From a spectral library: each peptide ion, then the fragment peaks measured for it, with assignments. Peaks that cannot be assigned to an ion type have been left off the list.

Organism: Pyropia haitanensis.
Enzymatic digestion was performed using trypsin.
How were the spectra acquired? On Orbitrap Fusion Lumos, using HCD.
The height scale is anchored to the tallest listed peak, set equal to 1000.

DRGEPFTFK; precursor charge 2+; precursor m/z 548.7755
(120.080, 728) [imm(F)]
(129.101, 564) [y1-H2O]
(130.085, 366) [y1-NH3]
(147.112, 948) [y1]
(255.110, 101) [b2-NH3]
(272.137, 89) [b2]
(276.172, 141) [y2-H2O]
(294.180, 707) [y2]
(395.225, 241) [y3]
(402.186, 165) [b7^2+]
(430.206, 88) [a4]
(458.199, 625) [b4]
(491.260, 600) [y8^2+]
(539.774, 310) [p-H2O^2+]
(540.265, 288) [p-NH3^2+]
(555.256, 218) [b5]
(639.350, 270) [y5]
(674.328, 337) [a6]
(702.321, 769) [b6]
(775.374, 464) [a7]
(785.358, 620) [b7-H2O]
(803.369, 1000) [b7]
(807.406, 88) [y7-H2O]
(922.442, 549) [a8]
(950.437, 472) [b8]
Confidence: very strong, 99%

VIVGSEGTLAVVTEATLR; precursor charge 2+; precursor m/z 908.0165
(175.119, 232) [y1]
(185.164, 767) [a2]
(213.159, 723) [b2]
(389.251, 99) [y3]
(460.285, 191) [y4]
(589.333, 97) [y5]
(690.379, 355) [y6]
(789.447, 604) [y7]
(888.518, 687) [y8]
(959.552, 1000) [y9]
(1072.636, 578) [y10]
(1173.669, 351) [y11]
(1230.704, 789) [y12]
(1446.791, 278) [y14]
(1503.797, 921) [y15]
(1602.870, 354) [y16]
(1603.868, 450) [y16 iso1]
Confidence: very strong, 99%

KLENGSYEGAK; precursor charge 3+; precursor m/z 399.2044
(129.102, 605) [y1-H2O]
(130.086, 237) [y1-NH3]
(136.075, 1000) [imm(Y)]
(147.113, 435) [y1]
(218.151, 149) [y2]
(242.186, 53) [b2]
(265.119, 161) [int. YE-CO]
(275.171, 444) [y3]
(293.114, 87) [int. YE]
(371.230, 128) [b3]
(386.206, 383) [y4-H2O]
(404.213, 352) [y4]
(468.252, 61) [b4-NH3]
(524.277, 61) [b5-H2O]
(525.269, 128) [b5-NH3]
(542.300, 96) [b5]
(567.280, 337) [y5]
(611.312, 58) [b6-H2O]
(612.301, 119) [b6-NH3]
(903.420, 63) [b8-H2O]
Confidence: very strong, 99%

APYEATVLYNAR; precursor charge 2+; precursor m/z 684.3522
(136.075, 377) [imm(Y)]
(141.101, 385) [a2]
(169.096, 374) [b2]
(175.118, 275) [y1]
(233.128, 419) [int. PY-CO]
(261.124, 206) [int. PY]
(293.114, 133) [int. YE]
(332.163, 124) [b3]
(360.200, 97) [y3]
(390.168, 274) [int. PYE]
(461.206, 304) [b4]
(523.263, 257) [y4]
(532.246, 98) [b5]
(636.347, 436) [y5]
(735.420, 359) [y6]
(836.466, 756) [y7]
(907.502, 1000) [y8]
(1018.536, 113) [y9-H2O]
(1036.549, 929) [y9]
(1199.610, 739) [y10]
Confidence: very strong, 99%